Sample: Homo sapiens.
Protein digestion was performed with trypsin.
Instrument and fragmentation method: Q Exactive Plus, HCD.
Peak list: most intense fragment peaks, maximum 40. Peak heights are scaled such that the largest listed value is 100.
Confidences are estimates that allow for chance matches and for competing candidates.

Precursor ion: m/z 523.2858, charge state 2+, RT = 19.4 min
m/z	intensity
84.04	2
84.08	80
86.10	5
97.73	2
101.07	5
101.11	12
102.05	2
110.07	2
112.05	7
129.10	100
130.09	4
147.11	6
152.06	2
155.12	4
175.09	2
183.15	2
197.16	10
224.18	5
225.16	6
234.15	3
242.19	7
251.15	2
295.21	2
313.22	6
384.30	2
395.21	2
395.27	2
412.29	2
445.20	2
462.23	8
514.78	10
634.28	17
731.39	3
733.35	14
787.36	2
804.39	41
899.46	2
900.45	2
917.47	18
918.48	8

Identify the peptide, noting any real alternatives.
KLAVGDNNSK
Confidence: 0.99

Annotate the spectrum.
84.08 immonium K-NH3, 86.10 immonium L/I, 101.11 a1, 129.10 y1-H2O, 130.09 y1-NH3, 147.11 y1, 224.18 b2-H2O, 225.16 b2-NH3, 234.15 y2, 242.19 b2, 295.21 b3-H2O, 313.22 b3, 384.30 a4, 395.27 b4-NH3, 412.29 b4, 445.20 y4-NH3, 462.23 y4, 514.78 parent-NH3 2+, 634.28 y6, 733.35 y7, 787.36 y8-NH3, 804.39 y8, 899.46 b9, 900.45 y9-NH3, 917.47 y9